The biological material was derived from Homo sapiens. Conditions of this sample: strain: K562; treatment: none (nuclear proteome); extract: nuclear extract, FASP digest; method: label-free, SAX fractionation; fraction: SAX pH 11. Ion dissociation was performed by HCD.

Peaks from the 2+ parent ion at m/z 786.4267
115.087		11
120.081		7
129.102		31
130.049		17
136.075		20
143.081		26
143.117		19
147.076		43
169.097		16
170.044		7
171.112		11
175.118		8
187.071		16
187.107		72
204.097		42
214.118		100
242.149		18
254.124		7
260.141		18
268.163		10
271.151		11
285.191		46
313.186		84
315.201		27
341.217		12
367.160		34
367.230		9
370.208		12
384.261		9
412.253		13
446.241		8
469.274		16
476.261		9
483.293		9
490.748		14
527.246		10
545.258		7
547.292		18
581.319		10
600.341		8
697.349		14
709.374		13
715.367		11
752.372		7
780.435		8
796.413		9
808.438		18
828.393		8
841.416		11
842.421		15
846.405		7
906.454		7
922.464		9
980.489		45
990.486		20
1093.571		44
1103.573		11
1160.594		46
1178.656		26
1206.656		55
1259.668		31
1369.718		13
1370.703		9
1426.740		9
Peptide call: AAAVVGINSETIMKPA [0.98]
Elemental formula: C68H118N18O22S
Matched intensity: 43%
Cleavages seen: 9 of 15
Source protein: Bifunctional methylenetetrahydrofolate dehydrogenase/cyclohydrolase, mitochondrial (MTHFD2, P13995)
Location: 91-106
Peaks accounted for:
- a2, 115.087
- b2, 143.081
- y2-H2O, 169.097
- y2, 187.107
- b3, 214.118
- int. AAV, 242.149
- a4, 285.191
- b4, 313.186
- y3, 315.201
- int. AAVV, 341.217
- a5, 384.261
- b5, 412.253
- y4, 446.241
- b6, 469.274
- y9, 990.486
- y10, 1103.573
- y11, 1160.594
- y12, 1259.668